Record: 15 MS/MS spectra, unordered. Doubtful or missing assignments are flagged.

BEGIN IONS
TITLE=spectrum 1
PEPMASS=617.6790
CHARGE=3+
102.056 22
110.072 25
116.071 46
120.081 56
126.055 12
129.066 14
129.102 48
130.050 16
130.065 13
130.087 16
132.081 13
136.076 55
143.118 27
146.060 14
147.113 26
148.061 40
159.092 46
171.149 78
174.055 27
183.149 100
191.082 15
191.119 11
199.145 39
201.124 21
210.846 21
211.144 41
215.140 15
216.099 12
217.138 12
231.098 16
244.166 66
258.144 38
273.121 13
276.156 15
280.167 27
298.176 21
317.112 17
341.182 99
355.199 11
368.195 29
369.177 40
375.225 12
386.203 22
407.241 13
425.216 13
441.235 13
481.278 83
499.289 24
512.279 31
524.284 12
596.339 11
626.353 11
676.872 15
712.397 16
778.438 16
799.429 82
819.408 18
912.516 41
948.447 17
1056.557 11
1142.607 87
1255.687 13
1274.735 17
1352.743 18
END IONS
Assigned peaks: 147.113 = y1 +K, 276.156 = y2 +E, 375.225 = y3 +V, 512.279 = y4 +H, 712.397 = y6 +SL, 799.429 = y7 +S, 912.516 = y8 +L, 1142.607 = y10 +SE(me), 1255.687 = y11 +I, 1352.743 = y12 +P, 676.872 = y12++, 216.099 = b2 +QS, 273.121 = b3 +G, 386.203 = b4 +I, 499.289 = b5 +I, 596.339 = b6 +P, 129.102 = y1-H2O, 130.087 = y1-NH3, 258.144 = y2-H2O, 368.195 = b4-H2O, 369.177 = b4-NH3, 481.278 = b5-H2O, 778.438 = b8-H2O, 280.167 = int. PIS-H2O, 298.176 = int. PIS, 425.216 = int. SSLH, 441.235 = int. PISE(me), 102.056 = Imm-E, 110.072 = Imm-H
Best candidate: QSGIIPISE(me)LSSLHVEK, 0.90

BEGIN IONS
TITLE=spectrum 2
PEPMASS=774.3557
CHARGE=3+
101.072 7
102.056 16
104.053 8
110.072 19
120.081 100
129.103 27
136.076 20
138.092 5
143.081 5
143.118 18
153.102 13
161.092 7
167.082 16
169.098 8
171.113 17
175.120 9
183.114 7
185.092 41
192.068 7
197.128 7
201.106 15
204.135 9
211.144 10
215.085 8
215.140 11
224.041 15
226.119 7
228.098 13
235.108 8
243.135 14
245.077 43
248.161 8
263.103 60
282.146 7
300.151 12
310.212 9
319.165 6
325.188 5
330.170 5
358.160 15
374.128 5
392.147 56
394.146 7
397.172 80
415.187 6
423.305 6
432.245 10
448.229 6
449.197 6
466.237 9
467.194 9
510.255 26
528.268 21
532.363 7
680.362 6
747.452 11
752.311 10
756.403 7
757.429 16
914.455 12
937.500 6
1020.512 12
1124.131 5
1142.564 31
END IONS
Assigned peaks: 248.161 = y2 +TK, 466.237 = y3 +W(diox), 680.362 = y5 +TL, 914.455 = y7 +AY, 1142.564 = y9 +PM, 467.194 = b5, 752.311 = b8 +PGM, 129.103 = y1-H2O, 449.197 = b5-H2O, 104.053 = Imm-M, 110.072 = Imm-H, 136.076 = Imm-Y
Best candidate: ANSGHPGMPMGAAPMAYTLW(diox)TK, 0.35 or anything else, 0.65

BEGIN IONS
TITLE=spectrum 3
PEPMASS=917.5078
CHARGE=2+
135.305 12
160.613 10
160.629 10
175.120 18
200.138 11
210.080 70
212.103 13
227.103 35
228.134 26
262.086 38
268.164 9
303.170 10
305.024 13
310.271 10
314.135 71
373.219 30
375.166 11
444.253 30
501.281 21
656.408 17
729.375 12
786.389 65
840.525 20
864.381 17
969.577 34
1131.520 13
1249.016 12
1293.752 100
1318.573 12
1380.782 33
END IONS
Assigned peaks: 175.120 = y1 +R, 373.219 = y3 +PT, 444.253 = y4 +A, 656.408 = y6 +VI, 840.525 = y8 +AI, 969.577 = y9 +Q(deam), 1293.752 = y12 +PNI, 1380.782 = y13 +S, 228.134 = b2 +IN, 200.138 = a2, 212.103 = int. NP, 227.103 = int. PE, 314.135 = int. PES
Best candidate: INPESPNIQ(deam)AIVIAPTR, 0.90 or INPESPN(deam)IQAIVIAPTR, 0.05
The peaks do not settle the modification site.

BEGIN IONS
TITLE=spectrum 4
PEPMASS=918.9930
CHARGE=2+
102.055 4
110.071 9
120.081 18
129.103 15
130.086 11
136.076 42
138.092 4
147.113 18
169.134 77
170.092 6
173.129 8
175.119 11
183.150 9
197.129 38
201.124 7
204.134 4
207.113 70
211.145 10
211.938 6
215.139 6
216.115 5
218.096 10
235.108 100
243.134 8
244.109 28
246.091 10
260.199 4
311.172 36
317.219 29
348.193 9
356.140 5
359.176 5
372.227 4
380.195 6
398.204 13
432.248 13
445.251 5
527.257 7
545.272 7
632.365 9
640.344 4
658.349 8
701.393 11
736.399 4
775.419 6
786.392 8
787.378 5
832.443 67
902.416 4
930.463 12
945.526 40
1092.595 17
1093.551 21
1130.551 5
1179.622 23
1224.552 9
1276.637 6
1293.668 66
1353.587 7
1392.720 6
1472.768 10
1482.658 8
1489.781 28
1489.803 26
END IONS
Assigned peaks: 147.113 = y1 +K, 260.199 = y2 +I, 317.219 = y3 +G, 432.248 = y4 +D, 632.365 = y6 +TV, 775.419 = y7 +E(me), 832.443 = y8 +G, 945.526 = y9 +L, 1092.595 = y10 +F, 1179.622 = y11 +S, 1293.668 = y12 +N, 1392.720 = y13 +V, 1489.781 = y14 +P, 235.108 = b2 +AY, 348.193 = b3 +L, 445.251 = b4 +P, 658.349 = b6 +VN, 129.103 = y1-H2O, 130.086 = y1-NH3, 1276.637 = y12-NH3, 1472.768 = y14-NH3, 736.399 = y14-H2O++, 640.344 = b6-H2O, 207.113 = a2, 169.134 = int. PV-CO, 173.129 = int. TV-CO, 183.150 = int. LP-CO, 197.129 = int. PV, 201.124 = int. TV, 211.145 = int. LP, 311.172 = int. PVN, 398.204 = int. PVNS, 545.272 = int. PVNSF, 120.081 = Imm-F, 136.076 = Imm-Y
Best candidate: AYLPVNSFLGE(me)TVDGIK, 0.90

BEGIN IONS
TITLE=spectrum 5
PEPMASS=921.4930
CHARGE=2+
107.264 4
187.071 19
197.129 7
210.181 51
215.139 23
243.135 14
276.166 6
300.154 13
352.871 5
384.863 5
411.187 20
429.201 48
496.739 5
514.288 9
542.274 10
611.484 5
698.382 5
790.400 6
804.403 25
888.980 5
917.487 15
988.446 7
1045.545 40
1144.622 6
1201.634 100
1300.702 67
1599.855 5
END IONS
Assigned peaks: no ion series assigned
Best candidate: no confident match

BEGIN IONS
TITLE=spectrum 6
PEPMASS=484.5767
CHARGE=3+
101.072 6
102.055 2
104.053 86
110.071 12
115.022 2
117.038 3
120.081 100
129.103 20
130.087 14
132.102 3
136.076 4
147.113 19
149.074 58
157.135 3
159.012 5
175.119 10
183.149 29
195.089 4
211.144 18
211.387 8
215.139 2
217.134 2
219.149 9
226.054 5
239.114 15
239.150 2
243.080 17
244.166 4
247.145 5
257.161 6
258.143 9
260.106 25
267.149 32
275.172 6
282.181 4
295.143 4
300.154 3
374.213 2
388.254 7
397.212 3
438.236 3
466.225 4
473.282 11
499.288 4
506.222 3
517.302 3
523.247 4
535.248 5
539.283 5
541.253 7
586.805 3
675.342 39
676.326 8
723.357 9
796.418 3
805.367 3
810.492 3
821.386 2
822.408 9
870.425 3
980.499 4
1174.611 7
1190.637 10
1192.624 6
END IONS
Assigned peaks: 147.113 = y1 +K, 275.172 = y2 +Q, 388.254 = y3 +L, 541.253 = y4 +E(al), 796.418 = y7 +AAI, 1192.624 = y11, 260.106 = b2 +MQ, 129.103 = y1-H2O, 130.087 = y1-NH3, 257.161 = y2-H2O, 258.143 = y2-NH3, 523.247 = y4-H2O, 539.283 = y10-H2O++, 1174.611 = y11-H2O, 243.080 = b2-NH3, 282.181 = int. PLA, 300.154 = int. LAD, 101.072 = Imm-Q, 104.053 = Imm-M
Best candidate: MQPLADAAIELQK plus an aluminium ion in place of three protons (+23.958 Da), site not determined, 0.90

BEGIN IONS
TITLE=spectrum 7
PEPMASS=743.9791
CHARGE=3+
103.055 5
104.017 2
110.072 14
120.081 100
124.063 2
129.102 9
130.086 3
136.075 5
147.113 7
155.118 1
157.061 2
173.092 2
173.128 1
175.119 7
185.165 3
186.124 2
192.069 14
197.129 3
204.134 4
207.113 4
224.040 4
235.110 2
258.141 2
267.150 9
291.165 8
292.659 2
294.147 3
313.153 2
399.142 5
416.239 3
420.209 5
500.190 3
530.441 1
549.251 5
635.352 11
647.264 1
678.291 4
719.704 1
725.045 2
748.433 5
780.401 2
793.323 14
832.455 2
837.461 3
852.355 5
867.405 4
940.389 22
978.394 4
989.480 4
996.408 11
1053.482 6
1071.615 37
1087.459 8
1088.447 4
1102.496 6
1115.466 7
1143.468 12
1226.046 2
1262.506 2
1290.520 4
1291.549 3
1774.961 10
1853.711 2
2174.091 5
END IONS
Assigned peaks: 147.113 = y1 +K, 204.134 = y2 +G, 291.165 = y3 +S, 420.209 = y4 +E, 549.251 = y5 +E, 678.291 = y6 +E, 793.323 = y7 +D, 940.389 = y8 +F, 1087.459 = y9 +F, 852.355 = b7, 996.408 = b9 +GS, 1143.468 = b10 +F, 129.102 = y1-H2O, 130.086 = y1-NH3, 186.124 = y2-H2O, 235.110 = b4-H2O++, 978.394 = b9-H2O, 1115.466 = precursor++, 120.081 = Imm-F, 136.075 = Imm-Y
Best candidate: TNDRYSN(deam)GSFFFDEEESGK, 0.90 or TN(deam)DRYSNGSFFFDEEESGK, 0.10
The peaks do not settle the modification site.

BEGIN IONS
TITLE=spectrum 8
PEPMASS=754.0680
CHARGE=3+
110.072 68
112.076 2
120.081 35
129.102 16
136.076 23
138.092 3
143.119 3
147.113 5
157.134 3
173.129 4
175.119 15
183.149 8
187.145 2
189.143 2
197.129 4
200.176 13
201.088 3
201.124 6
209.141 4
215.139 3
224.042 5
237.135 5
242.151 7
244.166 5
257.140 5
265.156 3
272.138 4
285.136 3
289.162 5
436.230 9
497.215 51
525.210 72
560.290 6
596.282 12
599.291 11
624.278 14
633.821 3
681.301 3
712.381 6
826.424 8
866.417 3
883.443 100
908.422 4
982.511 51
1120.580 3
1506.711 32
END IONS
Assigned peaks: 175.119 = y1 +R, 289.162 = y2 +N, 436.230 = y3 +F, 599.291 = y4 +Y, 712.381 = y5 +L, 826.424 = y6 +N, 883.443 = y7 +G, 982.511 = y8 +V, 560.290 = y9++ +H, 633.821 = y10++ +F, 272.138 = y2-NH3, 866.417 = y7-NH3, 1506.711 = y12-NH3, 209.141 = int. HV-CO, 237.135 = int. HV, 257.140 = int. FH-CO, 285.136 = int. FH, 110.072 = Imm-H, 120.081 = Imm-F, 136.076 = Imm-Y
Best candidate: HIERAKQEFHVGNLYFNR picked at isotope +2, 0.90

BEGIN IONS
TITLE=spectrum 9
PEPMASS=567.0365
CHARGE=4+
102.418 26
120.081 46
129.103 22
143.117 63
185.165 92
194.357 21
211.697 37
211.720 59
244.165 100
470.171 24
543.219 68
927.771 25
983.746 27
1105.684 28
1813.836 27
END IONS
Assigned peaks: no ion series assigned
Best candidate: no peptide assigned

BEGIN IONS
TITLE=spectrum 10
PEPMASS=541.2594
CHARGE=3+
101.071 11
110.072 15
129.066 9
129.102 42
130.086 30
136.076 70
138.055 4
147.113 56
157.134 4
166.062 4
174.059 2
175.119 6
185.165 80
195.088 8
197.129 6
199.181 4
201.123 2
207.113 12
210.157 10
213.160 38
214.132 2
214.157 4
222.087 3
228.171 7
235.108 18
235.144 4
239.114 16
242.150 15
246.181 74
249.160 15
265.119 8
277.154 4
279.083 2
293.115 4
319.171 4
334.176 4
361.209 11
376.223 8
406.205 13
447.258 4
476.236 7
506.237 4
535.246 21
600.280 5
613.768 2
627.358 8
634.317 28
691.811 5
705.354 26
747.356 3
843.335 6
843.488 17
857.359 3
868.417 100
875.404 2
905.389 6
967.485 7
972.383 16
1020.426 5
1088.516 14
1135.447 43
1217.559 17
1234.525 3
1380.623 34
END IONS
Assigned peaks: 147.113 = y1 +K, 246.181 = y2 +V, 361.209 = y3 +D, 476.236 = y4 +N(deam), 1088.516 = y10, 1217.559 = y11 +E, 1380.623 = y12 +Y, 747.356 = y13++ +I, 129.066 = b2 +GA, 242.150 = b3 +I, 129.102 = y1-H2O, 130.086 = y1-NH3, 228.171 = y2-H2O, 600.280 = y11-H2O++, 101.071 = a2, 214.157 = a3, 506.237 = int. YEGR, 136.076 = Imm-Y
Best candidate: GAIYEGRPNGMN(deam)DVK, 0.90 or GAIYEGRPN(deam)GMNDVK, 0.05
The peaks do not settle the modification site.

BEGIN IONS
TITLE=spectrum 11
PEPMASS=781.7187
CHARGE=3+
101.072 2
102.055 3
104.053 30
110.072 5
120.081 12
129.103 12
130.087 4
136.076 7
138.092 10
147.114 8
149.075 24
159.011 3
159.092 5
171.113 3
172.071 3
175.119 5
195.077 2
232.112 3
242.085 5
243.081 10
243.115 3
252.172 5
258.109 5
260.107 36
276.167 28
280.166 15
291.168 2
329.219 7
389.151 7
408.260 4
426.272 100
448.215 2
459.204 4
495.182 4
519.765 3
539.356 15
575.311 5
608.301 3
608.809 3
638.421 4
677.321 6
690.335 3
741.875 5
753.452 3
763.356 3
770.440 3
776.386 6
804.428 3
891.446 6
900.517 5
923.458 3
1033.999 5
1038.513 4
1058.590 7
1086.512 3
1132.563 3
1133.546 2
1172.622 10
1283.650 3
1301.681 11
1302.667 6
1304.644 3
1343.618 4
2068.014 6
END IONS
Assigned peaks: 175.119 = y1 +R, 276.167 = y2 +T, 448.215 = y4 +GD, 804.428 = y7 +EVK, 891.446 = y8 +S, 1038.513 = y9 +F, 519.765 = y9++, 776.386 = b6, 1132.563 = b9 +NLE, 1304.644 = b11 +TA, 1033.999 = b18++, 608.301 = b10-H2O++, 102.055 = Imm-E, 120.081 = Imm-F
Best candidate: TFLREENLETAFSEVKGDTR picked at isotope +1, 0.65 or TFLREEN(deam)LETAFSEVKGDTR, 0.25
The extra dalton could be deamidation or an isotope peak.

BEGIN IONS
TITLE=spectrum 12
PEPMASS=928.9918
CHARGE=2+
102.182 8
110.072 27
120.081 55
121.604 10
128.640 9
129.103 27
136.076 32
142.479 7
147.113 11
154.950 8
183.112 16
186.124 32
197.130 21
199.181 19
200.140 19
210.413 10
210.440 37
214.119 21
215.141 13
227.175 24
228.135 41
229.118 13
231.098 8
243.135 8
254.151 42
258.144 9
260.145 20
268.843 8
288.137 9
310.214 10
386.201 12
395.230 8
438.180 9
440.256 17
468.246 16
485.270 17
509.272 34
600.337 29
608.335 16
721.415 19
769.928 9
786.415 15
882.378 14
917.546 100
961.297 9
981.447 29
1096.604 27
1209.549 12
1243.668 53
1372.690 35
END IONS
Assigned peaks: no ion series assigned
Best candidate: unassigned

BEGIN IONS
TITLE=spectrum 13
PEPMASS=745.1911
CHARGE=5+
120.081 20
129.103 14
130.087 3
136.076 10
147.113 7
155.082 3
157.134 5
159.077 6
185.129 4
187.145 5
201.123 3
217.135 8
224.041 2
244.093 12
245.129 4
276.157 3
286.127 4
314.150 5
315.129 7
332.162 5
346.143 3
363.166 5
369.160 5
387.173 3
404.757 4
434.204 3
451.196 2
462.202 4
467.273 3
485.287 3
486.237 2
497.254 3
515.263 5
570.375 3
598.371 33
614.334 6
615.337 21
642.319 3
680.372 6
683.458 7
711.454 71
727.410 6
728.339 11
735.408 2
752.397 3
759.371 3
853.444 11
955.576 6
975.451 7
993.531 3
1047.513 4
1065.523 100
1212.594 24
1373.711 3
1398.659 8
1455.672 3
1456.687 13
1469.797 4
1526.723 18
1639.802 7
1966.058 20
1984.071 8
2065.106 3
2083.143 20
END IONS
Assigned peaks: 147.113 = y1 +K, 276.157 = y2 +E, 615.337 = y5 +PEI, 752.397 = y6 +H, 853.444 = y7 +T, 1065.523 = y9 +PD, 1212.594 = y10 +F, 642.319 = y11++ +A, 1398.659 = y12 +N(deam), 1455.672 = y13 +G, 728.339 = y13++, 1526.723 = y14 +A, 1639.802 = y15 +I, 485.287 = b4, 598.371 = b5 +I, 711.454 = b6 +L, 404.757 = b7++ +P, 955.576 = b8 +F, 735.408 = b13++, 1984.071 = b18, 2083.143 = b19 +V, 129.103 = y1-H2O, 130.087 = y1-NH3, 1047.513 = y9-H2O, 467.273 = b4-H2O, 1966.058 = b18-H2O, 570.375 = a5, 683.458 = a6, 155.082 = int. PG, 157.134 = int. IA-CO, 159.077 = int. SA, 185.129 = int. IA, 201.123 = int. TV, 217.135 = int. PF-CO, 244.093 = int. EN, 245.129 = int. PF, 314.150 = int. PFS-H2O, 315.129 = int. AEN, 332.162 = int. PFS, 387.173 = int. PGMT, 451.196 = int. PDTH, 486.237 = int. PGMTV, 120.081 = Imm-F
Best candidate: RNITILPFSAENIKPGMTVIAGN(deam)AFPDTHPEIEK, 0.98

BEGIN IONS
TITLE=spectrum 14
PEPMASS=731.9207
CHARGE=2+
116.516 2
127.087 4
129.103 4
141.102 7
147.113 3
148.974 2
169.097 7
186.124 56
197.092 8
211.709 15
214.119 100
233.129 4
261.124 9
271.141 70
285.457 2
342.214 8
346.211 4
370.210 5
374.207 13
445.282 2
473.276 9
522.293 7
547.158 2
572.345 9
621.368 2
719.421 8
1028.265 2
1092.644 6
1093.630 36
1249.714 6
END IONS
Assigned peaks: 147.113 = y1 +K, 522.293 = y4 +FLN(deam), 621.368 = y5 +V, 1093.630 = y9, 1249.714 = y11 +GV, 214.119 = b2 +NV, 271.141 = b3 +G, 370.210 = b4 +V, 129.103 = y1-H2O, 197.092 = b2-NH3, 186.124 = a2, 342.214 = a4, 233.129 = int. PY-CO, 261.124 = int. PY, 346.211 = int. VVF, 374.207 = int. PYI, 473.276 = int. VPYI, 572.345 = int. PYIVV
Best candidate: NVGVPYIVVFLN(deam)K, 0.95

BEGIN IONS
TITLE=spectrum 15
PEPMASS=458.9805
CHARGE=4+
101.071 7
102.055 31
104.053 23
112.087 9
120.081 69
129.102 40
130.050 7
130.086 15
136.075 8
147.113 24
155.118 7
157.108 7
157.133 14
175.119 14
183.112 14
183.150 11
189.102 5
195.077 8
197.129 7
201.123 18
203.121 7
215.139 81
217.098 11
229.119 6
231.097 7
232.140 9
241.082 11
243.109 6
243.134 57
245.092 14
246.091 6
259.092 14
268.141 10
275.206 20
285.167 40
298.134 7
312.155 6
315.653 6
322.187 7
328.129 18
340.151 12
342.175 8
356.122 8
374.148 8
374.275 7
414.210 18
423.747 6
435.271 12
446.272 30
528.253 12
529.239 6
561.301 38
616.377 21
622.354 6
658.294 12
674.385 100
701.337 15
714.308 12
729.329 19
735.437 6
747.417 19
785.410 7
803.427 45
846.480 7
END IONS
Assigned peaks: no ion series assigned
Best candidate: unknown

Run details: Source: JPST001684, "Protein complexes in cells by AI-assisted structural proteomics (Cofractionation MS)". The sample was taken from Bacillus subtilis subsp. subtilis str. 168. Proteins were digested with trypsin. Source instrument: Q Exactive.